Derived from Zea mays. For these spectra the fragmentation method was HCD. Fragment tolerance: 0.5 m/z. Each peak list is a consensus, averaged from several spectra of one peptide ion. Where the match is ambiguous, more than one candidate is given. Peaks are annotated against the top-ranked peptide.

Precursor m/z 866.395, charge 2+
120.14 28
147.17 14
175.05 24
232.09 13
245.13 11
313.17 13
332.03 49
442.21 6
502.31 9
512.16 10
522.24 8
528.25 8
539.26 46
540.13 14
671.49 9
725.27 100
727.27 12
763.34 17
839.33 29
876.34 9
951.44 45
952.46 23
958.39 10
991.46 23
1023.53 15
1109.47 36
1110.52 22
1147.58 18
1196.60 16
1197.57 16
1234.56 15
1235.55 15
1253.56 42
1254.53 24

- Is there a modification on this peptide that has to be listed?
  No modification to report.

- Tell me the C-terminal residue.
  R = arginine.

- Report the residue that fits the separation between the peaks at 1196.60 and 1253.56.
  The interval measures 56.96 and matches glycine (G), residue mass 57.02.

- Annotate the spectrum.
  120.14 is immonium F; 175.05 is y_1; 232.09 is y_2; 332.03 is b_3; 522.24 is y_5-NH3; 539.26 is y_5; 540.13 is y_5 isotope; 725.27 is y_7; 876.34 is b_9-H2O; 951.44 is y_9; 952.46 is y_9 isotope; 1109.47 is y_11; 1110.52 is y_11 isotope; 1196.60 is y_12; 1197.57 is y_12 isotope; 1235.55 is y_13-H2O; 1253.56 is y_13; 1254.53 is y_13 isotope

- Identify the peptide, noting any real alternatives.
  TDDFGSSALIGEGSYGR
Assignment confidence: almost certain
Lower-ranked matches: n/a

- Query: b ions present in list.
  b3.